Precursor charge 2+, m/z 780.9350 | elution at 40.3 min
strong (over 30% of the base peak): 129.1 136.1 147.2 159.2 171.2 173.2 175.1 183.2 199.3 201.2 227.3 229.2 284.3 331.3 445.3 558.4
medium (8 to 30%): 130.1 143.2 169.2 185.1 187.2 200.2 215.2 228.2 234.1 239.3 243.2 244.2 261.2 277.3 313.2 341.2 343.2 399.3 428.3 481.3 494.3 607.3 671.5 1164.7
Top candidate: IGLIDNTYIINPSK - 0.99
Calculated monoisotopic mass: 1559.8559 Da
Error: -0.3 ppm
Source protein: polyribonucleotide nucleotidyltransferase (LOC413542, A0A7M7GWU4)
Residues: 190-203
Taxon: Apis mellifera
Residues whose order the peaks leave open: I1-G2, D5-Y8
Fragment ions:
ion	m/z
y1-18	129.1
immonium Y	136.1
a2	143.2
y1	147.2
b2	171.2
y2	234.1
b3	284.3
y3-18	313.2
y3	331.3
y4-17	428.3
y4	445.3
b5-18	494.3
y5	558.4
y6	671.5
y10	1164.7

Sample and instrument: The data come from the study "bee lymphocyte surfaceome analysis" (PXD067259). The sample comes from Apis mellifera. Experimental condition: material: hemocytes; extract: cell-surface tryptic shaving peptides. The protein sample was treated with trypsin for digestion. How were the spectra acquired? On Orbitrap Exploris 240, using HCD. The fragment scans are low resolution (about ±0.5 m/z).